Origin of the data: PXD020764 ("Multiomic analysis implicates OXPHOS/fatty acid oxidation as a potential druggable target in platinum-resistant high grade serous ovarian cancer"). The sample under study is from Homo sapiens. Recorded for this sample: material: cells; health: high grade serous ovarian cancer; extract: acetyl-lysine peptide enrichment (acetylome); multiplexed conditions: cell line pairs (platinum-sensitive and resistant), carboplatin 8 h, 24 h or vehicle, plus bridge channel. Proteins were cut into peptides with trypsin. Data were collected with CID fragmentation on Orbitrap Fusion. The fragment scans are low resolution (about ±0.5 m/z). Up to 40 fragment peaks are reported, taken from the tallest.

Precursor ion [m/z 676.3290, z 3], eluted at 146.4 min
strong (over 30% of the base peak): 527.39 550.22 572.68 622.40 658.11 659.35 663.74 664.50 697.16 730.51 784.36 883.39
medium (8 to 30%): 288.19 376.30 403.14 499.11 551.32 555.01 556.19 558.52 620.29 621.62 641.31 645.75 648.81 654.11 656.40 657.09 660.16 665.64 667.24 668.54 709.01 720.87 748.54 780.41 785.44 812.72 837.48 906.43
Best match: [TMT6plex]-QMGYQC[Carbamidomethyl]FVSFFDLR
Match probability: 99%
Modifications: a TMT 6/10/11-plex tag on the N-terminus and carbamidomethylation on C6; Formula: C90[13C]4H136N21[15N]O24S2; Theoretical neutral mass: 2025.9644 Da; Precursor mass error: +0.4 ppm; Bond coverage: 7 of 13; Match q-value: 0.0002; Source protein: Eukaryotic translation initiation factor 3 subunit I (EIF3I, Q13347); Protein positions: 115-128; Organism: Homo sapiens
Peak identities:
- 288.19: y2 +LR
- 403.14: y3 +D
- 550.22: y4 +F
- 697.16: y5 +F
- 784.36: y6 +S
- 883.39: y7 +V
- 837.48: b5
- 572.68: b7^2+ +C[Carbamidomethyl]F
- 622.40: b8^2+ +V
- 812.72: b11^2+ +SFF
- 730.51: b10-H2O^2+
- 551.32: y4 iso1
- 785.44: y6 iso1